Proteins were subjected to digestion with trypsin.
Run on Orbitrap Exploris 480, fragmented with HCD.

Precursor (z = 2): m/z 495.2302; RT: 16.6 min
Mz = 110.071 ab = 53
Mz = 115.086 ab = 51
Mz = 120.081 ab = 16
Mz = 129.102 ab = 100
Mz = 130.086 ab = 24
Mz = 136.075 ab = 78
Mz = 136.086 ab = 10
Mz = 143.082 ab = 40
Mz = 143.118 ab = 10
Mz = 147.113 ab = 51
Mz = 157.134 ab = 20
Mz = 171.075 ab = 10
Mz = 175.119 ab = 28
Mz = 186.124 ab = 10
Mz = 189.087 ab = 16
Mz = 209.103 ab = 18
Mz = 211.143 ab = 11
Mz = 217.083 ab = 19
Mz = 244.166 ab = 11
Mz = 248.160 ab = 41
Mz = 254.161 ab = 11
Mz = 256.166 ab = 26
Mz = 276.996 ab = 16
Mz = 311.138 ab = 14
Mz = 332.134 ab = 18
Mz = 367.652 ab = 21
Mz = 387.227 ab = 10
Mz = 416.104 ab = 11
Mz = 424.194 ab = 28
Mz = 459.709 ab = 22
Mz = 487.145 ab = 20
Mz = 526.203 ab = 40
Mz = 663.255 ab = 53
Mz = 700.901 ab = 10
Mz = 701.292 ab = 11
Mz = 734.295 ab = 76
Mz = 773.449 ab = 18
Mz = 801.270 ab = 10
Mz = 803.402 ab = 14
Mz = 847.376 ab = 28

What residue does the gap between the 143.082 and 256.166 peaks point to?
For a gap of 113.084, the match is leucine or isoleucine (L/I), with residue mass 113.084.

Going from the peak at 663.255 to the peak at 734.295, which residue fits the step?
Delta = 71.040; match: alanine (A) (residue mass 71.037).

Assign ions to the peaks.
| m/z | ion |
|---|---|
| 110.071 | H immonium |
| 115.086 | a2 |
| 129.102 | y1-H2O |
| 130.086 | y1-NH3 |
| 143.082 | b2 |
| 147.113 | y1 |
| 209.103 | internal AH |
| 248.160 | y2 |
| 256.166 | b3 |
| 332.134 | y5++ |
| 367.652 | y6++ |
| 416.104 | internal HC(+45.99)E |
| 424.194 | y7++ |
| 459.709 | y8++ |
| 487.145 | internal AHC(+45.99)E |
| 526.203 | y4 |
| 663.255 | y5 |
| 734.295 | y6 |
| 847.376 | y7 |

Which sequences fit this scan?
AAIAHC(+45.99)ETK (0.99)